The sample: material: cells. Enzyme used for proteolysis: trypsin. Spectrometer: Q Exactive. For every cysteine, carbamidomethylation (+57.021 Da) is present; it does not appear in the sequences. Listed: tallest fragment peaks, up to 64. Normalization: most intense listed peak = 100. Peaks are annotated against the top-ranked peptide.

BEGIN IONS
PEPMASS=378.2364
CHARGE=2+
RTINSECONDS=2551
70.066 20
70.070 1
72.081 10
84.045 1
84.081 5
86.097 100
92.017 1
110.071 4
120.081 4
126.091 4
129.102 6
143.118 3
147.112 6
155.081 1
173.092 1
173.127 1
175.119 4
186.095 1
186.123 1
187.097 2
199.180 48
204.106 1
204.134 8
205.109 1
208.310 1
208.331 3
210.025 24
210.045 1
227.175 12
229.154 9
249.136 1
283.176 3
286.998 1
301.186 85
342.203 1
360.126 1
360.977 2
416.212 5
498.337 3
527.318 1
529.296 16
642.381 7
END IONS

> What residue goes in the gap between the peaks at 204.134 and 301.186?
Gap 97.052: proline (P), residue mass 97.053.

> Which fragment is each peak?
147.112 -> y1 +K; 204.134 -> y2 +G; 301.186 -> y3 +P; 416.212 -> y4 +D; 529.296 -> y5 +L; 642.381 -> y6 +L; 227.175 -> b2 +LL; 129.102 -> y1-H2O; 186.123 -> y2-H2O; 283.176 -> y3-H2O; 199.180 -> a2; 155.081 -> internal PG; 342.203 -> internal LLD; 70.066 -> imm(P); 84.081 -> imm(K-NH3); 86.097 -> imm(L/I)

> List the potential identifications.
LLLDPGK
Conf.: firm